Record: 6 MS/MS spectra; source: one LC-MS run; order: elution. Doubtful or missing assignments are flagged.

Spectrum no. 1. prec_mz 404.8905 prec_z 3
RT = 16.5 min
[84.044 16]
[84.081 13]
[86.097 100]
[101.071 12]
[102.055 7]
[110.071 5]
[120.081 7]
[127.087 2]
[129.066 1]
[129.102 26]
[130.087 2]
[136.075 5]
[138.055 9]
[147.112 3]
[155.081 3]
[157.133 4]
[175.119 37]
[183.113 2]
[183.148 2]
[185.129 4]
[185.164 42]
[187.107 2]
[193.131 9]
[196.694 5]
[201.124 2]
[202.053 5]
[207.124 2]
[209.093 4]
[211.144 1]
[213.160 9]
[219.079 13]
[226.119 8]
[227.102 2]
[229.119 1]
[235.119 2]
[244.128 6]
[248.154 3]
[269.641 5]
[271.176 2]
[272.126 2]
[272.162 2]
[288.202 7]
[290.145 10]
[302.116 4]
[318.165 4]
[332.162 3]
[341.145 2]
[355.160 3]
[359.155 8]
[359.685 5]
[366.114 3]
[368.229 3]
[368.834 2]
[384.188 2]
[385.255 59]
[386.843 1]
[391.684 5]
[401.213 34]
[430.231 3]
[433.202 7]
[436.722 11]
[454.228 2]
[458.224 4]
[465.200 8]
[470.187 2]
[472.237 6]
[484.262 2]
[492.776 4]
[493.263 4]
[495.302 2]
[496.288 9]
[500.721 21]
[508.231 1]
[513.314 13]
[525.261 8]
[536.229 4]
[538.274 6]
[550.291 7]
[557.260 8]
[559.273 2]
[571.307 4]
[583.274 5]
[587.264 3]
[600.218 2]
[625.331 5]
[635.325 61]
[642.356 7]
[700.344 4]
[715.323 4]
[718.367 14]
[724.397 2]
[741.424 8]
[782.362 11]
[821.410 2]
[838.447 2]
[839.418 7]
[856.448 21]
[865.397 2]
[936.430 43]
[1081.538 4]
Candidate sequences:
- IDKDVEQPLR [0.99]
Formula: C52H89N15O18 | Calculated monoisotopic mass: 1211.6510 Da | Error: -1.1 ppm | Backbone bonds with an ion: 9 of 9
Ion assignments: L/I immonium at 86.097, y3 at 385.255, y1 at 175.119, y7 at 856.448, E-H2O immonium at 84.044, K-NH3 immonium at 84.081, y4 at 513.314, Q immonium at 101.071, y3 2+ at 193.131, y4-NH3 at 496.288, DKD internal at 359.155, y6 at 741.424, y5 at 642.356, y7-NH3 at 839.418, y9 2+ at 550.291, E immonium at 102.055, y2 at 288.202, b4 at 472.237, y5-NH3 at 625.331, y8 2+ at 492.776, b6 at 700.344, b5 at 571.307, DKDV internal at 458.224, y3-NH3 at 368.229, EQP internal at 355.160, y4-H2O at 495.302, y6-NH3 at 724.397, y8-NH3 2+ at 484.262, a2 at 201.124, y7-H2O at 838.447, b4-H2O at 454.228, y2-NH3 at 271.176, b2 at 229.119

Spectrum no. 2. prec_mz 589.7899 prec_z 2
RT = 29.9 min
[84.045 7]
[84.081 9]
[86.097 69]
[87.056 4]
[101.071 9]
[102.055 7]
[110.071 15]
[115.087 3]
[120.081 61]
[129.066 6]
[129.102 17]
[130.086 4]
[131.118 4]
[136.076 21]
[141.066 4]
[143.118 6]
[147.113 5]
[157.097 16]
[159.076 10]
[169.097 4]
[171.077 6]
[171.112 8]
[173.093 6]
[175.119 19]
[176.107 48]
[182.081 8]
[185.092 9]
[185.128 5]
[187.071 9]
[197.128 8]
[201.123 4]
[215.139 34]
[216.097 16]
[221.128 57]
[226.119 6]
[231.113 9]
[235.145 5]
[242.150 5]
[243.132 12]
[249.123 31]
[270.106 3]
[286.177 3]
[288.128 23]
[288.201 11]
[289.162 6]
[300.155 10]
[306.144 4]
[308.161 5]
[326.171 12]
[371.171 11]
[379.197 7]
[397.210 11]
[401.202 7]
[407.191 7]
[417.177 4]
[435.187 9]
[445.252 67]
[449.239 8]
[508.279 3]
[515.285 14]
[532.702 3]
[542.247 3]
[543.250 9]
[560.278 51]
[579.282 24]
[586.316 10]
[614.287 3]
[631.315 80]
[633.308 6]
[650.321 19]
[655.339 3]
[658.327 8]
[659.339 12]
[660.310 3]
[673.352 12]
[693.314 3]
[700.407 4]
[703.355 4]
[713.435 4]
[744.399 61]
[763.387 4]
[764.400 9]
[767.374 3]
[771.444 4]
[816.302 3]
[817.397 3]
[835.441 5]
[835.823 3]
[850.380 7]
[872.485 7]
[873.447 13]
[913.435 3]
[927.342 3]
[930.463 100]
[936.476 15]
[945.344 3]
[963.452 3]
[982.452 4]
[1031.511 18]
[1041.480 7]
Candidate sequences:
- FTGELADGVNR [0.90]
Formula: C50H79N15O18 | Calculated monoisotopic mass: 1177.5728 Da | Error: -6.4 ppm | Backbone bonds with an ion: 9 of 10
Ion assignments: y9 at 930.463, y6 at 631.315, L/I immonium at 86.097, y4 at 445.252, y7 at 744.399, F immonium at 120.081, a2 at 221.128, y5 at 560.278, EL-CO internal at 215.139, b2 at 249.123, y1 at 175.119, y10 at 1031.511, GV-CO internal at 129.102, GV internal at 157.097, y8 at 873.447, EL internal at 243.132, TG internal at 159.076, GEL internal at 300.155, GE internal at 187.071, b2-H2O at 231.113, y5-NH3 at 543.250, b4 at 435.187, E immonium at 102.055, E-H2O immonium at 84.045, a4 at 407.191, TGEL internal at 401.202, y2 at 289.162, LA internal at 185.128, TG-H2O internal at 141.066, b4-H2O at 417.177, b3 at 306.144, N immonium at 87.056, y9-NH3 at 913.435, y6-NH3 at 614.287

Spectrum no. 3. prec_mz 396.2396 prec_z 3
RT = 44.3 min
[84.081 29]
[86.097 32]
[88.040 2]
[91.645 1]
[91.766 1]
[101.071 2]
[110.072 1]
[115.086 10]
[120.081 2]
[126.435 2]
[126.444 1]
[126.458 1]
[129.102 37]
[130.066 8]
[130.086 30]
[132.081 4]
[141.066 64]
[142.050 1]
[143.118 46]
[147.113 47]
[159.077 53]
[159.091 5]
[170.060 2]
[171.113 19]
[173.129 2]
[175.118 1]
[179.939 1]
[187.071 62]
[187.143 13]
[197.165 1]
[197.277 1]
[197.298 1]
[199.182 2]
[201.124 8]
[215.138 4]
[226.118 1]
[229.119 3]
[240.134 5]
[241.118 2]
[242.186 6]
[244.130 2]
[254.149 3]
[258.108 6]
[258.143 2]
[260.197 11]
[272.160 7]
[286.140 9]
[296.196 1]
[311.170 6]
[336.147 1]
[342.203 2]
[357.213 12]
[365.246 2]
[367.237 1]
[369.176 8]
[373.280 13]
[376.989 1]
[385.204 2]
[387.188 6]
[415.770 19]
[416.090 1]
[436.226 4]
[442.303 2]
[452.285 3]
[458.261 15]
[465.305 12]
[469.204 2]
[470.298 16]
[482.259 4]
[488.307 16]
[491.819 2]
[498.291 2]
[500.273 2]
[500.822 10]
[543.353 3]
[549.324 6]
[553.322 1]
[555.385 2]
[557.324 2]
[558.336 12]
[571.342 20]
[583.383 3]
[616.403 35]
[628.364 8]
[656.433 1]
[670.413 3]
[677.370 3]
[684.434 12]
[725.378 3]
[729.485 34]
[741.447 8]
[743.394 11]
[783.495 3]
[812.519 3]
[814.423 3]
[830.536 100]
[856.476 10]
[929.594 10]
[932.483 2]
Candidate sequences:
- KDELKEAILK [0.65]
Ion assignments: y1 at 147.113, y1-H2O at 129.102, L/I immonium at 86.097, y1-NH3 at 130.086, K-NH3 immonium at 84.081, y3 2+ at 187.143, y3 at 373.280, y6-NH3 at 684.434, b6 at 743.394, y2 at 260.197, y2-H2O at 242.186, b6-H2O at 725.378, b7 at 814.423, b2 at 244.130, D immonium at 88.040, b2-H2O at 226.118

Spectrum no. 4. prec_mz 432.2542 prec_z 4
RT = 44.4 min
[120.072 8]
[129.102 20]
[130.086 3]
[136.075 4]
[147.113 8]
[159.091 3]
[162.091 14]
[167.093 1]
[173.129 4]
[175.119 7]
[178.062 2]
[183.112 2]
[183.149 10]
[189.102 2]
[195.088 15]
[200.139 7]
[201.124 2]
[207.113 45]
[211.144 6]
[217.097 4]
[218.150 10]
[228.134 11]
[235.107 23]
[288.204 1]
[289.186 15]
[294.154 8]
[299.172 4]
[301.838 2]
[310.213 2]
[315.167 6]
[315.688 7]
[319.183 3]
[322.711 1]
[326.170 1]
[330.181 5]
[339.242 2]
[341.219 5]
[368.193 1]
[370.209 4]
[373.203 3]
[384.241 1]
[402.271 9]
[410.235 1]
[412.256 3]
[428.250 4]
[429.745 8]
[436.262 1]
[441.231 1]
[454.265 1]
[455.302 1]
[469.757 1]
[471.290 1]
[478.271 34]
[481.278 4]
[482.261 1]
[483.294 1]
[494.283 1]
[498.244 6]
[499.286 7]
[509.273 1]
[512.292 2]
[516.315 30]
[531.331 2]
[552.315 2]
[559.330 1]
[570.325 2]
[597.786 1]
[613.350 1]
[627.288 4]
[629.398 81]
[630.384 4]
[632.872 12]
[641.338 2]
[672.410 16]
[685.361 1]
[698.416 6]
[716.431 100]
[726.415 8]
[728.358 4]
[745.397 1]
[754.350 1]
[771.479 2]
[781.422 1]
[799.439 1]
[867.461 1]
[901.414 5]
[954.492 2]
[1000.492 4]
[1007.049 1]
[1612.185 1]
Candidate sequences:
- LGYKPLVPLDEAVRR [0.99]
Formula: C79H132N22O21 | Calculated monoisotopic mass: 1724.9937 Da | Error: -3.5 ppm | Backbone bonds with an ion: 9 of 14
Ion assignments: y8 2+ at 478.271, b6 at 672.410, y11 2+ at 632.872, y7 2+ at 429.745, y5 2+ at 315.688, y1 at 175.119, Y immonium at 136.075, y6 2+ at 373.203, y8 3+ at 319.183, b7 at 771.479, a5 at 531.331, b5 at 559.330, y6 at 745.397, y8-NH3 2+ at 469.757, b11 2+ at 613.350

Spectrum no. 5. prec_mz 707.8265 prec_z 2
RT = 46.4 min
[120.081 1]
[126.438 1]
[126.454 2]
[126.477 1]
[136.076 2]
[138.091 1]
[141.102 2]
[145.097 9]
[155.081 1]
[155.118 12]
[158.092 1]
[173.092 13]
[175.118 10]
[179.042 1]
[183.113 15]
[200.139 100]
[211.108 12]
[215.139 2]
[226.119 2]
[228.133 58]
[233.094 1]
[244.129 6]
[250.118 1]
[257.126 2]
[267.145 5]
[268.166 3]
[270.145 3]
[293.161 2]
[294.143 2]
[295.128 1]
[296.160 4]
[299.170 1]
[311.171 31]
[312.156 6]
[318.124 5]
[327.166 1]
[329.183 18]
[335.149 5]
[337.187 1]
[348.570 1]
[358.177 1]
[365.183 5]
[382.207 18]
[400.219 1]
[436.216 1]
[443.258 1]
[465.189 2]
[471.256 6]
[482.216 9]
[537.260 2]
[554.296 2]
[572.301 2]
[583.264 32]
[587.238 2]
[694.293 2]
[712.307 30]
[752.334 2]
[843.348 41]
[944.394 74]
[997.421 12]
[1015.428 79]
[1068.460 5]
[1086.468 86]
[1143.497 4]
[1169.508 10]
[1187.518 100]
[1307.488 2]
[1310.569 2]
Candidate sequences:
- NLTAATMETFC[Carbamidomethyl]R [0.99]
Formula: C58H95N17O20S2 | Calculated monoisotopic mass: 1413.6381 Da | Error: +0.3 ppm | Backbone bonds with an ion: 10 of 11
Ion assignments: a2 at 200.139, y10 at 1187.518, y9 at 1086.468, y8 at 1015.428, y7 at 944.394, b2 at 228.133, y6 at 843.348, y4 at 583.264, b3-H2O at 311.171, y5 at 712.307, b4-H2O at 382.207, b3 at 329.183, TA internal at 173.092, y8-H2O at 997.421, b2-NH3 at 211.108, y1 at 175.118, y10-H2O at 1169.508, y3 at 482.216, TA-CO internal at 145.097, b3-NH3 at 312.156, TAA internal at 244.129, b5 at 471.256, y2-NH3 at 318.124, y9-H2O at 1068.460, y2 at 335.149, y5-H2O at 694.293, y3-NH3 at 465.189, TAA-H2O internal at 226.119, b6 at 572.301, LT internal at 215.139, b6-H2O at 554.296, a5 at 443.258, TA-H2O internal at 155.081, b4 at 400.219, F immonium at 120.081, TM internal at 233.094, y1-NH3 at 158.092

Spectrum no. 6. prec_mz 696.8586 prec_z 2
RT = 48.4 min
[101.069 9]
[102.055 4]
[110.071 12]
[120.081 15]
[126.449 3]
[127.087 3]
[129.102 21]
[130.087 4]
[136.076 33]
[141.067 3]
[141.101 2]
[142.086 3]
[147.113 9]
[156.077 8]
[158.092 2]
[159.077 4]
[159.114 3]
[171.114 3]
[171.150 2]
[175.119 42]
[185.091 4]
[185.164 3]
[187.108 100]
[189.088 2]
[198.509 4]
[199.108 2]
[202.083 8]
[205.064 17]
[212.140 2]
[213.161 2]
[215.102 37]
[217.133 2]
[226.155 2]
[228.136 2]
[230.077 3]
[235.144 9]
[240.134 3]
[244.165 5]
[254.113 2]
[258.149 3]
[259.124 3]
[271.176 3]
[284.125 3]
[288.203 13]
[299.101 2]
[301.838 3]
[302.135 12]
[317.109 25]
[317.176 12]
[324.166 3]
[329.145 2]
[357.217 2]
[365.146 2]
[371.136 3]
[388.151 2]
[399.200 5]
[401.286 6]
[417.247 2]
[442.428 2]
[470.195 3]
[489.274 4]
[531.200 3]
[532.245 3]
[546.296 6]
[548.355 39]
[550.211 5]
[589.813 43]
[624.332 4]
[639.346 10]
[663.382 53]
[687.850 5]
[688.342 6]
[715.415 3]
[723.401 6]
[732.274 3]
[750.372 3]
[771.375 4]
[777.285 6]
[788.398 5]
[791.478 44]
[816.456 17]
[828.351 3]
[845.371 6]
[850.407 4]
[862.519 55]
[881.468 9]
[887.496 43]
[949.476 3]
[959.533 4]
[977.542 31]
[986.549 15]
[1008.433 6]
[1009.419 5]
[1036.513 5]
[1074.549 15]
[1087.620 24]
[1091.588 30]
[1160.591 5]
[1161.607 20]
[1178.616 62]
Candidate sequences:
- DVSNDAKDFILR [0.99]
Formula: C60H97N17O21 | Calculated monoisotopic mass: 1391.7045 Da | Error: -1.3 ppm | Backbone bonds with an ion: 11 of 11
Ion assignments: a2 at 187.108, y10 at 1178.616, y7 at 862.519, y5 at 663.382, y6 at 791.478, y10 2+ at 589.813, y1 at 175.119, y4 at 548.355, b2 at 215.102, y8 at 977.542, y9 at 1091.588, SND internal at 317.109, F immonium at 120.081, y9-NH3 at 1074.549, y2 at 288.203, b3 at 302.135, y11 2+ at 639.346, SN internal at 202.083, b8 at 845.371, y9 2+ at 546.296, precursor-NH3 2+ at 688.342, y3 at 401.286, precursor-H2O 2+ at 687.850, y8-H2O at 959.533, y8 2+ at 489.274, b3-H2O at 284.125, b5 at 531.200, ND internal at 230.077, y2-NH3 at 271.176, y1-NH3 at 158.092

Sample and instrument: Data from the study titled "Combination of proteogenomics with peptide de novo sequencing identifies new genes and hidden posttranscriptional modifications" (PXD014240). Taxon: Sordaria macrospora. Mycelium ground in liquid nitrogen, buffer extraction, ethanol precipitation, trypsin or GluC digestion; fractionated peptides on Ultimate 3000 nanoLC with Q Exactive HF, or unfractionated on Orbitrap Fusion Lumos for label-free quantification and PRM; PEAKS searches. Experimental condition: strain: R19027 (wild type); genotype: wild type; genome: PRJNA391581; material: mycelium; time: 7 days; medium: BMM liquid medium; method: trypsin digestion, pH 8. The protease here was trypsin.